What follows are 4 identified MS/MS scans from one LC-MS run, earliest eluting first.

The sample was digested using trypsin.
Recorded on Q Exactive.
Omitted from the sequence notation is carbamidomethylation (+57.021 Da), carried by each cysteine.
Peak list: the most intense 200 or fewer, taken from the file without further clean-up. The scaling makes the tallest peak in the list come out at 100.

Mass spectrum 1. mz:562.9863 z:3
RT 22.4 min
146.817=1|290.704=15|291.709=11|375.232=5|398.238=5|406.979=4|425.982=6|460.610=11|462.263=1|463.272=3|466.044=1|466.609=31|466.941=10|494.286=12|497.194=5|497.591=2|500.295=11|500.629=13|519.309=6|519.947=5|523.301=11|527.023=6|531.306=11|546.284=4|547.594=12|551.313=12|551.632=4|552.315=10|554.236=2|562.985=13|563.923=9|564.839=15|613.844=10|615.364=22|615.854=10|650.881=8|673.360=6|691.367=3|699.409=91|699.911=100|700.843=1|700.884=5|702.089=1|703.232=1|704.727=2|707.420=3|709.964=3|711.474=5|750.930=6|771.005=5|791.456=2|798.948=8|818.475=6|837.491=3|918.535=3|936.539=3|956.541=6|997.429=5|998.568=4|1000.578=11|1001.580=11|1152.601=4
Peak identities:
375.232  y3
398.238  int(PATK)
462.263  y4
466.609  y13^3+
466.941  y13^3+ iso1
546.284  y5-NH3
562.985  precursor^3+
564.839  y10^2+
615.364  y11^2+
650.881  y12^2+
673.360  y6-H2O
691.367  y6
699.409  y13^2+
699.911  y13^2+ iso1
1000.578  y9
1001.580  y9 iso1
Proposed sequence: TSTPATKPIVQTSSLR
Conf.: 99%
Precursor mass error: +3.5 ppm
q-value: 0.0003
Neutral mass: 1685.937 Da

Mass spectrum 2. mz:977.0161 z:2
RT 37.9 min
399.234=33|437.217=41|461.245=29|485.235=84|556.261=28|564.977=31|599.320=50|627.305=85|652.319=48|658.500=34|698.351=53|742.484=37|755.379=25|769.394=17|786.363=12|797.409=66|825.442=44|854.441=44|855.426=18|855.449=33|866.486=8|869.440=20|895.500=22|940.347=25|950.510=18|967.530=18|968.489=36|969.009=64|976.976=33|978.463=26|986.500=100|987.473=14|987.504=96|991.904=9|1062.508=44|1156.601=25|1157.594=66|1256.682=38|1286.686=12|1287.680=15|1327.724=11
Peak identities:
461.245  y5
485.235  y12-NH3^2+
627.305  b8
698.351  b9
755.379  y18-NH3^2+
797.409  b10
854.441  b11
855.449  b11 iso1
967.530  b12
968.489  precursor-NH3^2+
986.500  y12
987.504  y12 iso1
1156.601  y14
Proposed sequence: AAAAAAAEAVGLPGTGAAAGASAR
Conf.: 90%
Precursor mass error: +5.2 ppm
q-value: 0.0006
Neutral mass: 1952.018 Da

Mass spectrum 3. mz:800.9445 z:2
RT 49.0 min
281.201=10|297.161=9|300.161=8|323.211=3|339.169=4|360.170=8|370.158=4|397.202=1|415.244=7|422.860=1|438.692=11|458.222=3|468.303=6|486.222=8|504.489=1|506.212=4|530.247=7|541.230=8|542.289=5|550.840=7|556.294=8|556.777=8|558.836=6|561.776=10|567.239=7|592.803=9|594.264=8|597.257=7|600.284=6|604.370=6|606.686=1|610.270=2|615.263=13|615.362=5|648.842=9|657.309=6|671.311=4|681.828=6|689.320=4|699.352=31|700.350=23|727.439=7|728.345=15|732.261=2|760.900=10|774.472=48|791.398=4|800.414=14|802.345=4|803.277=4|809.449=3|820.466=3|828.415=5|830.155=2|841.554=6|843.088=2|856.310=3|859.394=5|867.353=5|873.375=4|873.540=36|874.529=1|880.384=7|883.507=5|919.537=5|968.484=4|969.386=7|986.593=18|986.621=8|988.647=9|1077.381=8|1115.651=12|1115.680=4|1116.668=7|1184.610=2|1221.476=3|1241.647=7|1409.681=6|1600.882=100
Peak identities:
458.222  a5
486.222  b5
597.257  b6-H2O
604.370  y5
615.263  b6
700.350  a7
728.345  b7
774.472  y7
873.540  y8
986.621  y9
1115.680  y10
1600.882  precursor
Proposed sequence: AGEDIEIVGLKDTIK
Conf.: 90%
Precursor mass error: +1.6 ppm
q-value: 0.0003
Neutral mass: 1599.874 Da

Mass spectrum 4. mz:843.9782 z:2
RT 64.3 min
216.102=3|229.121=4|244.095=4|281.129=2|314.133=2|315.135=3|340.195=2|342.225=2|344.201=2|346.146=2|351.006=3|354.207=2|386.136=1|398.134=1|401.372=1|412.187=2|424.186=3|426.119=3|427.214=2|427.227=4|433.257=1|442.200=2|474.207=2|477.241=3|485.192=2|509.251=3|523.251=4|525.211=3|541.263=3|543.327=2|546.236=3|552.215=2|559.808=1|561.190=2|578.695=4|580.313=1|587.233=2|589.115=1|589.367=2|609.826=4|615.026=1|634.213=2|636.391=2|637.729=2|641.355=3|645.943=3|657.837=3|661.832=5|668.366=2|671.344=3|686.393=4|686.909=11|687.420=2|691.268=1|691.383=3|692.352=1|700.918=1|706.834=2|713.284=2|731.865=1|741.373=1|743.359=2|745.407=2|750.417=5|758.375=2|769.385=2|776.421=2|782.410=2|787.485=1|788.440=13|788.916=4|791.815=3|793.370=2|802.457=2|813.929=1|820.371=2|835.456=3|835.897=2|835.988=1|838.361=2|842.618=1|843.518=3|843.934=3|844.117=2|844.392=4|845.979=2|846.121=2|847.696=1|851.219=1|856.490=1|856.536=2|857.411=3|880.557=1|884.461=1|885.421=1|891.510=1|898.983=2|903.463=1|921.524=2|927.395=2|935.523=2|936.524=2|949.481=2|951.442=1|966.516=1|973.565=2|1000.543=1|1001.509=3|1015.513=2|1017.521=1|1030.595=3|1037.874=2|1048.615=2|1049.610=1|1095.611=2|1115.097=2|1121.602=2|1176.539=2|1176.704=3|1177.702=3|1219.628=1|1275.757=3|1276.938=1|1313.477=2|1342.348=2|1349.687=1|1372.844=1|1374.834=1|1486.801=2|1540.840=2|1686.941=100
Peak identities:
216.102  a3
244.095  b3
315.135  b4
412.187  b5
657.837  b13^2+
686.909  y12^2+
835.456  precursor-NH3^2+
921.524  b10-NH3
935.523  y8
936.524  y8 iso1
1030.595  y9-H2O
1048.615  y9
1049.610  y9 iso1
1176.704  y10
1177.702  y10 iso1
1275.757  y11
1372.844  y12
1540.840  b15
1686.941  precursor
Proposed sequence: DGAAPVKLSVNDFIIK
Conf.: 90%
Precursor mass error: +3.9 ppm
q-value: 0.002
Neutral mass: 1685.942 Da